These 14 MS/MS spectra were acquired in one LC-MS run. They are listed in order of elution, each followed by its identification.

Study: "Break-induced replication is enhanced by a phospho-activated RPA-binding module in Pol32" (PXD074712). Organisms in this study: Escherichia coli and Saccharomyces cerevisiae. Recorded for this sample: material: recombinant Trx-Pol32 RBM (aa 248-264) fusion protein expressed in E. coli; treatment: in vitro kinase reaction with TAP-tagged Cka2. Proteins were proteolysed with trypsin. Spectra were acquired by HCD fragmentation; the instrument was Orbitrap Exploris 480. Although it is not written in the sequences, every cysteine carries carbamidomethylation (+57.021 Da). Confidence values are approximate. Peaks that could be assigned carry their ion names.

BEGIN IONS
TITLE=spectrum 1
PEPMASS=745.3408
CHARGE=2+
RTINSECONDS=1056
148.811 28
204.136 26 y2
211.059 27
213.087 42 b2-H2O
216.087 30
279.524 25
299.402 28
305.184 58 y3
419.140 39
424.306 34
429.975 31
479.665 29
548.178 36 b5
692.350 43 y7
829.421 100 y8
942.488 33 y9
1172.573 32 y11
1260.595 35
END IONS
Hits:
- [Acetyl]-STSDDIHNTTATGK | high
PTMs: acetylation on the N-terminus | Error: -1.5 ppm | Neutral mass: 1488.667 Da | Residues the ladder does not order: S1-S3, N8-A11, G13-K14

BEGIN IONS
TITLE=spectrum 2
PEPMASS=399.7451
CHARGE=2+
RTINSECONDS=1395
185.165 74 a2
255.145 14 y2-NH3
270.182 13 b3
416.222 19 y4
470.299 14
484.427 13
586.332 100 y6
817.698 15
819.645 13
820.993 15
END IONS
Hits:
- VIGIGSPR | high
PTMs: none | Error: -0.4 ppm | Neutral mass: 797.476 Da | Residues the ladder does not order: V1-I2, G5-R8

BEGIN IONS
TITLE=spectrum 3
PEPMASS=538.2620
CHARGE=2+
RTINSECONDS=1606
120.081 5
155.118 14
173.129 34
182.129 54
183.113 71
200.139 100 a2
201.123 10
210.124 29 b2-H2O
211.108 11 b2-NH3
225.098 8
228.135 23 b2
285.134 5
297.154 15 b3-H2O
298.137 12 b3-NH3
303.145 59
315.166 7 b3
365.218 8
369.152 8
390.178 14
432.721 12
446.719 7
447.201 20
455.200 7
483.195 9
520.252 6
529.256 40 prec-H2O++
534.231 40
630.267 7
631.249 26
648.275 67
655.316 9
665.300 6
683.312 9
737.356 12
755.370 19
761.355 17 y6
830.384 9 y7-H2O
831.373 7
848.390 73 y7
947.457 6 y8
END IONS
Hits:
- QVSAYQHDK | high
PTMs: none | Error: +0.0 ppm | Neutral mass: 1074.509 Da | Residues the ladder does not order: A4-K9

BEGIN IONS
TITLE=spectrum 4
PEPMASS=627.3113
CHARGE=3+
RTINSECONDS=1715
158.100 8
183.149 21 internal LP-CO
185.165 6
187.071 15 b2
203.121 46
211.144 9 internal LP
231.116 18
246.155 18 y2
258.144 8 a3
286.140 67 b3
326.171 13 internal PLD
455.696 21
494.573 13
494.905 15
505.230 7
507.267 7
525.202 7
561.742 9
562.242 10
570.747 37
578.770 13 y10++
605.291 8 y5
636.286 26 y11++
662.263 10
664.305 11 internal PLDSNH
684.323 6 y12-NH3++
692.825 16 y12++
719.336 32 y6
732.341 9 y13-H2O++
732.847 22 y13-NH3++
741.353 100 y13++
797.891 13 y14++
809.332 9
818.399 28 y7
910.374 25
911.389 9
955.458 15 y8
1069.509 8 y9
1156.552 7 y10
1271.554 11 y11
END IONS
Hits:
- ADVLPLDSNHVNTEEAR | very high
PTMs: none | Error: +2.6 ppm | Neutral mass: 1878.912 Da | Residues the ladder does not order: A1-D2, T13-E15, A16-R17

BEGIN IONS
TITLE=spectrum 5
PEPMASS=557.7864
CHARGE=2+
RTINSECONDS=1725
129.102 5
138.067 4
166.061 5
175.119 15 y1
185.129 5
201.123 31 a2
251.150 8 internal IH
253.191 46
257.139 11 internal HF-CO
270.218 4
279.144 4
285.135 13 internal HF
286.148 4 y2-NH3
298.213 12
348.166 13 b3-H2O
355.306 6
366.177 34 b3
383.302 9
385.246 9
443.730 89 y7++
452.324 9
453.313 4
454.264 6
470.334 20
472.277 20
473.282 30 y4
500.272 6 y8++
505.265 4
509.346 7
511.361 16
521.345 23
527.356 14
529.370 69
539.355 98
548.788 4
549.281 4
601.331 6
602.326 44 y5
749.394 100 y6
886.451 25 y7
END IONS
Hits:
- DIHFEGLQR | very high
PTMs: none | Error: +1.4 ppm | Neutral mass: 1113.558 Da | Residues the ladder does not order: G6-Q8

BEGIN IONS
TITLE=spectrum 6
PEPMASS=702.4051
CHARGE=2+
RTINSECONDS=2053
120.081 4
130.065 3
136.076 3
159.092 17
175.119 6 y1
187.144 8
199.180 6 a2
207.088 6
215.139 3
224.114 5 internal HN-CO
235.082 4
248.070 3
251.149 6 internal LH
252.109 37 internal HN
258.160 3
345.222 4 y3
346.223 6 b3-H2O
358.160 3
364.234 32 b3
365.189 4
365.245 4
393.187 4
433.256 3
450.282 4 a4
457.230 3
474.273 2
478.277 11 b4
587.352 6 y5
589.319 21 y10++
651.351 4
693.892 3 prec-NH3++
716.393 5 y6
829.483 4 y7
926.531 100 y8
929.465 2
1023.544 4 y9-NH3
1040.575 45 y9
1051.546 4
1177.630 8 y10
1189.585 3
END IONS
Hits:
- LLHNPLEIEVAR | very high
PTMs: none | Error: +1.7 ppm | Neutral mass: 1402.796 Da | Residues the ladder does not order: I8-E9, V10-A11

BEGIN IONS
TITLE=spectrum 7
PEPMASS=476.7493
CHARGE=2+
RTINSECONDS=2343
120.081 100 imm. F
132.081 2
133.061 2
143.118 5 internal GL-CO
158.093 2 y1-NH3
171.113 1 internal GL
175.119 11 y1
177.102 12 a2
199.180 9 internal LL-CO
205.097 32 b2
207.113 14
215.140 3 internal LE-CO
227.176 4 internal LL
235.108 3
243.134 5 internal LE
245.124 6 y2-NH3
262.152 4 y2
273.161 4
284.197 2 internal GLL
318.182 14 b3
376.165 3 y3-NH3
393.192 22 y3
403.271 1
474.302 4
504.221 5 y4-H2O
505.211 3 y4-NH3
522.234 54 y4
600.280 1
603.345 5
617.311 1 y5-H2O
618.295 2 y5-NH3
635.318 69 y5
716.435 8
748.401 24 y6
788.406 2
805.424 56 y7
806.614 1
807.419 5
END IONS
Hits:
- FGLLEMSR | very high
PTMs: none | Error: -0.8 ppm | Neutral mass: 951.484 Da | Residues the ladder does not order: none

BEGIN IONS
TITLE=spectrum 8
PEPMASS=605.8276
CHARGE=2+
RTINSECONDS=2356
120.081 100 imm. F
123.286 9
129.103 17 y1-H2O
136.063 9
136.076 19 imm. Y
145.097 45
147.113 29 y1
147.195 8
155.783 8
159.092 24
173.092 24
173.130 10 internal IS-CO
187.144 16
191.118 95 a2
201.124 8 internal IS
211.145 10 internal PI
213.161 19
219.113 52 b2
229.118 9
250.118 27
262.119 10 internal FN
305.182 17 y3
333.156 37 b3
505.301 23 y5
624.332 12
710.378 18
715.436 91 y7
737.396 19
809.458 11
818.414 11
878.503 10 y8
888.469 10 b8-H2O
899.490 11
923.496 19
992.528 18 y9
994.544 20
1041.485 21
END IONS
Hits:
- AFNYPISLTGK | very high
PTMs: none | Error: +1.1 ppm | Neutral mass: 1209.641 Da | Residues the ladder does not order: A1-F2, P5-I6, S7-L8, T9-G10

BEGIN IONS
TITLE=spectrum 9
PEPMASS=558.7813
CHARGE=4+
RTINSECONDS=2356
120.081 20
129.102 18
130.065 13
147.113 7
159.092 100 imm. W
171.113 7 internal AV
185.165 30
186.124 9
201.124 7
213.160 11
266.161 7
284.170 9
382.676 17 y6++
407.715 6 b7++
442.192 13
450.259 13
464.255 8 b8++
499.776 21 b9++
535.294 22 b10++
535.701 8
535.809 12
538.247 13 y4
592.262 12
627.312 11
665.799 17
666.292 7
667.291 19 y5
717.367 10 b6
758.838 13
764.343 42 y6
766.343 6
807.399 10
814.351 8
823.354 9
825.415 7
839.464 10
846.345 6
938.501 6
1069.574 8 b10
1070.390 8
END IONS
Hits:
- ITIHHDPIAAVNWPEMTMR | high
PTMs: none | Error: -0.8 ppm | Neutral mass: 2231.096 Da | Residues the ladder does not order: I1-D6, V11-W13, M16-R19

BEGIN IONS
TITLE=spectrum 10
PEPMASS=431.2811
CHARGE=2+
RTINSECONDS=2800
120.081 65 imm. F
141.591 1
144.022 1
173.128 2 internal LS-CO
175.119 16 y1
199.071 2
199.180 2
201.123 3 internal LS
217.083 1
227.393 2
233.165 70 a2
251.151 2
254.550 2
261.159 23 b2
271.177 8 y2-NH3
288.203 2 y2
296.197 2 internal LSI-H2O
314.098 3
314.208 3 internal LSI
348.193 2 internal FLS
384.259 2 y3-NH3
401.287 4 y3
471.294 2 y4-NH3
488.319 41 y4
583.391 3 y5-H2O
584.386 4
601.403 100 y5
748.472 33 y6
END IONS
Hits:
- LFLSILR | very high
PTMs: none | Error: -0.8 ppm | Neutral mass: 860.548 Da | Residues the ladder does not order: none

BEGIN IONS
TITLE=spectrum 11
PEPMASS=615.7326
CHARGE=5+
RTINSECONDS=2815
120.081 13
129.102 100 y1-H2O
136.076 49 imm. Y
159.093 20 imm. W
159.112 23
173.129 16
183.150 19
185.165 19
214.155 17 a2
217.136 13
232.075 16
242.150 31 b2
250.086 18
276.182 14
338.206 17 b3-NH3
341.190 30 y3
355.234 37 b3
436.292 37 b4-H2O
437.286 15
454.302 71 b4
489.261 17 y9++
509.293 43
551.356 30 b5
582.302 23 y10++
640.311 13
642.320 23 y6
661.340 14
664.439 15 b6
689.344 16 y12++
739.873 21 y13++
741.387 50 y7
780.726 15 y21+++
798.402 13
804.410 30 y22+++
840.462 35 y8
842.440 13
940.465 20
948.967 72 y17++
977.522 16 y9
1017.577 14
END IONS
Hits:
- QLIVPLADSLKPGTYTVDWHVVSVDGHK | very high
PTMs: none | Error: +1.0 ppm | Neutral mass: 3073.627 Da | Residues the ladder does not order: Q1-L2, D8-K11, P12-Y15, V17-D18, S23-D25, G26-K28

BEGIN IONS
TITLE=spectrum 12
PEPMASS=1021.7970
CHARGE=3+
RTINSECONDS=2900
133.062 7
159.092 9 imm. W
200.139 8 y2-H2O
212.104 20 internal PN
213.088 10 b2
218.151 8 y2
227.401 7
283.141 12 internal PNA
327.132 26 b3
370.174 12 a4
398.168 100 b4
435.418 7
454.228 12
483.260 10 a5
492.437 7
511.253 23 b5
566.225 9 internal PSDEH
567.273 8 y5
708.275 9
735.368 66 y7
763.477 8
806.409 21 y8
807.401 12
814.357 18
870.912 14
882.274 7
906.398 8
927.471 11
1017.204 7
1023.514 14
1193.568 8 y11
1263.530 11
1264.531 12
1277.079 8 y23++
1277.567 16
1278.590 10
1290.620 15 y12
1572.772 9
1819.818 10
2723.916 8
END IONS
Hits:
- DPNAIPSDEHTFTFNSPNSWAPAAYDAK | high
PTMs: none | Error: +0.3 ppm | Neutral mass: 3062.369 Da | Residues the ladder does not order: D1-P2, P6-S16, N18-W20, P22-A23, A24-D26, A27-K28

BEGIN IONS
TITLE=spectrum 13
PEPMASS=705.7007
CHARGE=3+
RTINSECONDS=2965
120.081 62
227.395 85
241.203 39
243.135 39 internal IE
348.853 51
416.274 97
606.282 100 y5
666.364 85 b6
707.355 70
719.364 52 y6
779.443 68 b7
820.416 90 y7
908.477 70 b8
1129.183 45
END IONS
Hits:
- LPLNPMIEQATSTLSESQR | high
PTMs: none | Error: +5.9 ppm | Neutral mass: 2114.080 Da | Residues the ladder does not order: L1-M6, Q9-S12, S15-R19

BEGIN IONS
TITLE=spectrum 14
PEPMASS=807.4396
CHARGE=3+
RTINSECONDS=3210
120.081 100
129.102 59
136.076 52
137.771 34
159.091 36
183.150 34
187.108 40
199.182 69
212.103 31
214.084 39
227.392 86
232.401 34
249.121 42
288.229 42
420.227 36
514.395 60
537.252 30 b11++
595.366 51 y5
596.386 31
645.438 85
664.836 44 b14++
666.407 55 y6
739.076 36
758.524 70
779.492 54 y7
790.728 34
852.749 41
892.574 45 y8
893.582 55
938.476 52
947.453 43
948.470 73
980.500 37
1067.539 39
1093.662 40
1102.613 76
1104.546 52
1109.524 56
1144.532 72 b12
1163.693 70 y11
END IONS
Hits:
- RPMAVGTGSESAIAEALLAHLGLR | high
PTMs: none | Error: -1.5 ppm | Neutral mass: 2419.297 Da | Residues the ladder does not order: R1-S11, E15-A16, H20-R24